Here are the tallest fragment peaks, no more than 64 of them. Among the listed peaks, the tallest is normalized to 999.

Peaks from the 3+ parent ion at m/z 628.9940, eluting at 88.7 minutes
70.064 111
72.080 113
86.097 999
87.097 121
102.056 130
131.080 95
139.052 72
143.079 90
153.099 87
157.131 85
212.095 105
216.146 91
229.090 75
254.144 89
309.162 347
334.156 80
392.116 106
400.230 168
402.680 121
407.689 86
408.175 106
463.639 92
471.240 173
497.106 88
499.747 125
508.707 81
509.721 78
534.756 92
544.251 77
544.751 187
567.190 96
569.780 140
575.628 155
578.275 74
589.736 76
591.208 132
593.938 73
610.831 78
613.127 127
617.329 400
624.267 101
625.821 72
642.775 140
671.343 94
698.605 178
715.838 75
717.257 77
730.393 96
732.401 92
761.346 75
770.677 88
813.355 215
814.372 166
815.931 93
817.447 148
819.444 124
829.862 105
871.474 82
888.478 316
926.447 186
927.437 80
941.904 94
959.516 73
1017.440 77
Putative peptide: IPAESAEDLAASLPMEIK
Est. probability: 0.90
Calculated mass: 1883.9550 Da
Precursor mass error: +2.7 ppm
Share of listed intensity explained: 29%
Bond coverage: 5 of 17
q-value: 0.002
From protein: DUF2267 domain-containing protein (HFX_1777, I3R5H2)
Species: Haloferax mediterranei
Residues whose order the peaks leave open: I1-D8, S12-L13, P14-K18
Peak labels: imm. P (70.064), imm. L/I (86.097), y5 (617.329), b8 (813.355), y7 (817.447), y8 (888.478), b9 (926.447), y9 (959.516)

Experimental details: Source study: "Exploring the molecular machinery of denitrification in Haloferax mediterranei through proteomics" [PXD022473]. Origin (species): Haloferax mediterranei ATCC 33500. Sample conditions: strain: R-4 (ATCC 33500); material: membrane fraction (detergent micelles); genotype: wild type; treatment: anaerobic with 50 mM nitrate (denitrifying); time: 6 days anaerobic incubation; medium: 20% salt water with 0.5% yeast extract; extract: Triton X-100 solubilised membrane proteins; method: reversed-phase peptide LC, positive ESI QTOF, Auto MS/MS. Proteins were proteolysed with trypsin. MS/MS fragmentation: CID.